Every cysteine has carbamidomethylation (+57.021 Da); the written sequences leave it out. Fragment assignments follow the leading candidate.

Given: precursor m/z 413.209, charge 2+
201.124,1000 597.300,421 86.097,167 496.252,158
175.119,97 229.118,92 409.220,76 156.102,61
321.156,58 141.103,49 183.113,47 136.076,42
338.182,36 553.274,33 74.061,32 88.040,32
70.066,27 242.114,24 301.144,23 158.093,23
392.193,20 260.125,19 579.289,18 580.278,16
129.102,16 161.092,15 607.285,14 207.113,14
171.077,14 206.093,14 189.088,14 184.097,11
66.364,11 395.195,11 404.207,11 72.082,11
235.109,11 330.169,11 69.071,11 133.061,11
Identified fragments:
ion	m/z
imm T	74.061
imm L/I	86.097
a1	88.040
imm Y	136.076
y1-NH3	158.093
TS-CO internal	161.092
TS-H2O internal	171.077
y1	175.119
TS internal	189.088
a2	201.124
AY-CO internal	207.113
b2	229.118
AY internal	235.109
TSA-H2O internal	242.114
TSA internal	260.125
y2-NH3	321.156
b3	330.169
y2	338.182
y3-NH3	392.193
precursor-H2O++	404.207
y3	409.220
y4	496.252
y5-H2O	579.289
y5-NH3	580.278
y5	597.300
Likeliest peptide: DITSAYR, probability 0.99
Chemical formula: C35H56N10O13
Matched intensity: 87%
Bond coverage: 5 of 6
Neutral mass: 824.403 Da

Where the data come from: The sample was obtained from Verticillium dahliae JR2. Digestion protease: trypsin. Fragmentation by HCD; spectra measured on Q Exactive HF.